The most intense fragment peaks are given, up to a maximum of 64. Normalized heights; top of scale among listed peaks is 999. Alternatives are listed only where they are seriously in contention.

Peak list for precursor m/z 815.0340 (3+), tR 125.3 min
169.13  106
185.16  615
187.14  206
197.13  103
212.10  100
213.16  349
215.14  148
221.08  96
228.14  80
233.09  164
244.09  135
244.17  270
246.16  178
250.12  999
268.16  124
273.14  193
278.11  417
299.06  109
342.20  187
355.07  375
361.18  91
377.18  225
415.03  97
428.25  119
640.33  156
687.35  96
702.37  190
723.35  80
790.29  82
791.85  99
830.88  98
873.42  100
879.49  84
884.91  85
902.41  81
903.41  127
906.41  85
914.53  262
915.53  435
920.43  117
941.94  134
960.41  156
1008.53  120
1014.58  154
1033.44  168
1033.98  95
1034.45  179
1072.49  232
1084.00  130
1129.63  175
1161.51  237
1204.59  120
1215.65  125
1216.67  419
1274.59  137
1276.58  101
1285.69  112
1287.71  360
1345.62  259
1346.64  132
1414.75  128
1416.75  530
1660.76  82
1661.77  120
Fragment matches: y2 +PK = 244.17, y5 +HMQ = 640.33, y7 +MM = 902.41, y8 +M = 1033.44, y9 +Q = 1161.51, y10 +I = 1274.59, y11 +A = 1345.62, y14 +SEV = 1660.76, y14(2+) = 830.88, y17(2+) +DQY = 1033.98, b2 +NY = 278.11, b3 +V = 377.18, y15-18(2+) = 903.41, a2 = 250.12, y8 iso1 = 1034.45, y14 iso1 = 1661.77
Call: NYVDQYSEVAIQMMMHMQPK (confidence 99%)
Elemental formula: C105H163N27O32S4
Calculated mass: 2442.0840 Da
Precursor mass error: -1.6 ppm
Matched intensity: 30%
Bond coverage: 10 of 19
From protein: Prosaposin (A0A8C2M060)
Protein positions: 243-262
Protein's organism: Cricetulus griseus
Residues the ladder does not order: N1-Y2, D4-Y6, S7-V9, H16-Q18, P19-K20

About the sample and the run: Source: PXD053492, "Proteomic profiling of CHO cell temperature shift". The sample originates from Cricetulus griseus. Experimental condition: strain: CHO-K1 (monoclonal antibody producing); material: cells; medium: SFM-II; treatment: 37 °C (no shift). Protein cleavage by trypsin. The spectra come from Orbitrap Eclipse, and fragmentation was by HCD.